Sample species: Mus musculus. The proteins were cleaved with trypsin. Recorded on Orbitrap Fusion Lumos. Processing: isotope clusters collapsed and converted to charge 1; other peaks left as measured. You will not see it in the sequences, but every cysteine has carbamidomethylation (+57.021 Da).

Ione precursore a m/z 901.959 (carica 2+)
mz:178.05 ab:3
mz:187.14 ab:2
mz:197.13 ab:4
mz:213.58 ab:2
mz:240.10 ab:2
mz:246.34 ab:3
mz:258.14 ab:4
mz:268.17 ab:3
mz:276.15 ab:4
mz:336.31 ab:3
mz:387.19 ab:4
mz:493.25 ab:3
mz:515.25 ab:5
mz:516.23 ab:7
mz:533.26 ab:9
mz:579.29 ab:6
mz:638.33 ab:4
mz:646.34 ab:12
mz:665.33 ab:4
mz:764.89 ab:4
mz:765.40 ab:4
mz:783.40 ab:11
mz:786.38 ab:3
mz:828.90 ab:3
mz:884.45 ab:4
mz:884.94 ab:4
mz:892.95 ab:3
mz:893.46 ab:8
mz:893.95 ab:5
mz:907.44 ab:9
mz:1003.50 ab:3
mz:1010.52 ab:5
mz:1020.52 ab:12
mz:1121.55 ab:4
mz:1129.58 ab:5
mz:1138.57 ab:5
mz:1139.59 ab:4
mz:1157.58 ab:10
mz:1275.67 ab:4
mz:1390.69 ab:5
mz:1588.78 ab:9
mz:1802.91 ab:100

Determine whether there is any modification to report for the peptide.
Negative.

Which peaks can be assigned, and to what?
{"y_2": 276.15, "y_4": 533.26, "y_5": 646.34, "y_6": 783.40, "y_8": 1010.52, "y_9": 1138.57, "y_10²⁺": 638.33, "y_13": 1588.78, "b_6": 665.33, "b_8": 907.44, "b_9": 1020.52, "b_10": 1157.58, "b_10²⁺": 579.29, "b_14²⁺": 828.90, "y_2-H2O": 258.14, "y_3-H2O": 387.19, "y_4-H2O": 515.25, "y_4-NH3": 516.23, "y_9-NH3": 1121.55, "y_13-NH3²⁺": 786.38, "b_2-H2O": 197.13, "b_3-H2O": 268.17, "b_9-NH3": 1003.50, "a_2": 187.14, "a_10": 1129.58, "parent-H2O²⁺": 892.95, "parent-NH3²⁺": 893.46, "parent": 1802.91, "internal HQNL": 493.25}

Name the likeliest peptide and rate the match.
LTAQNHQNLHIQEEK, high